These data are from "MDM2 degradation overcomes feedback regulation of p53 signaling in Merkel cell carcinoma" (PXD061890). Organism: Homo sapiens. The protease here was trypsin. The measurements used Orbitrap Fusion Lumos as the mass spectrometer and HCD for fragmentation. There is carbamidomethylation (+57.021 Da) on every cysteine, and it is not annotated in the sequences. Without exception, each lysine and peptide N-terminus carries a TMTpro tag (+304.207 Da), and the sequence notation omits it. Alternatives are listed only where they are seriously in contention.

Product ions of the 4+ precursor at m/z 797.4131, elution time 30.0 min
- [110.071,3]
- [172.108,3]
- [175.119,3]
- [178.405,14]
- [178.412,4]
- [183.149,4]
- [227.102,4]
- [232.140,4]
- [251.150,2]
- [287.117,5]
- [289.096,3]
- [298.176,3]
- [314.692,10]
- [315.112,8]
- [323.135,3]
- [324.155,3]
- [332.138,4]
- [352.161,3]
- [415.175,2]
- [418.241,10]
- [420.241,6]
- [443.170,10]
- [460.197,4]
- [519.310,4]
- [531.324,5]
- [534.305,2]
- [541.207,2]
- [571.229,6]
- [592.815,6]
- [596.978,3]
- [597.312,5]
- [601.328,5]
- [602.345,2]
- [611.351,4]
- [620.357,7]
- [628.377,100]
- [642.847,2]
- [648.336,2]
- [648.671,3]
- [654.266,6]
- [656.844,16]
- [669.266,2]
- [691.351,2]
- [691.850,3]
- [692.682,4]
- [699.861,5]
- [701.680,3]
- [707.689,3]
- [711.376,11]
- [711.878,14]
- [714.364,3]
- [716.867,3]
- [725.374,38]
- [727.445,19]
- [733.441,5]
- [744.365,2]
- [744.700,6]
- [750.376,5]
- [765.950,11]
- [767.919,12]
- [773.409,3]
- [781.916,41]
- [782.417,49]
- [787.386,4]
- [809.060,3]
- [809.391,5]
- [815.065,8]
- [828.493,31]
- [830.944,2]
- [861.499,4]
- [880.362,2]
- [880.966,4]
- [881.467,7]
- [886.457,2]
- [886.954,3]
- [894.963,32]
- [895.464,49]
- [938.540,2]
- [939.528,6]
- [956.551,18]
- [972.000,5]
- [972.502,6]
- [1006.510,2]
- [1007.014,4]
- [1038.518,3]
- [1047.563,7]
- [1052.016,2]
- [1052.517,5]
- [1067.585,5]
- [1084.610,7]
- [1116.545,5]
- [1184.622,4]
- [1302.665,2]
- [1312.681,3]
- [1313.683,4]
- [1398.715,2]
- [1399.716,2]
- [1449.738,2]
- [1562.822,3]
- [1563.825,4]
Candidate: DVTLQGEHQHLPEPGCQQTVPLSVGR (confident, 99%)
Mods: only the fixed ones; Theoretical neutral mass: 3185.6212 Da; Mass error: +0.6 ppm; Matched intensity: 78%; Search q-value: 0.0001; Source protein: Methenyltetrahydrofolate synthase domain-containing protein (MTHFSD, Q2M296); Residues: 252-277; Species: Homo sapiens; Neutral mass: 3185.623 Da
Annotation: [(175.119, "y1"), (232.140, "y2"), (418.241, "y4"), (531.324, "y5"), (628.377, "y6"), (314.692, "y6 2+"), (727.445, "y7"), (828.493, "y8"), (956.551, "y9"), (1084.610, "y10"), (1398.715, "y13"), (699.861, "y13 2+"), (420.241, "b1"), (519.310, "b2"), (620.357, "b3"), (733.441, "b4"), (861.499, "b5"), (1047.563, "b7"), (1184.622, "b8"), (592.815, "b8 2+"), (1312.681, "b9"), (656.844, "b9 2+"), (1449.738, "b10"), (725.374, "b10 2+"), (1562.822, "b11"), (781.916, "b11 2+"), (894.963, "b13 2+"), (596.978, "b13 3+"), (972.000, "b15 2+"), (648.336, "b15 3+"), (1052.016, "b16 2+"), (701.680, "b16 3+"), (744.365, "b17 3+"), (611.351, "y6-NH3"), (938.540, "y9-H2O"), (939.528, "y9-NH3"), (1067.585, "y10-NH3"), (691.351, "y13-NH3 2+"), (602.345, "b3-H2O"), (716.867, "b10-NH3 2+"), (773.409, "b11-NH3 2+"), (886.457, "b13-NH3 2+"), (227.102, "int PE"), (251.150, "int HL"), (289.096, "int CQ"), (298.176, "int TVP"), (315.112, "int PGC"), (324.155, "int PEP"), (443.170, "int PGCQ"), (541.207, "int PEPGC"), (571.229, "int PGCQQ"), (669.266, "int PEPGCQ"), (110.071, "imm H"), (597.312, "b13 3+ M+1"), (648.671, "b15 3+ M+1"), (691.850, "y13-NH3 2+ M+1"), (744.700, "b17 3+ M+1"), (782.417, "b11 2+ M+1"), (886.954, "b13-NH3 2+ M+1"), (895.464, "b13 2+ M+1"), (972.502, "b15 2+ M+1"), (1052.517, "b16 2+ M+1"), (1313.683, "b9 M+1"), (1399.716, "y13 M+1"), (1563.825, "b11 M+1")]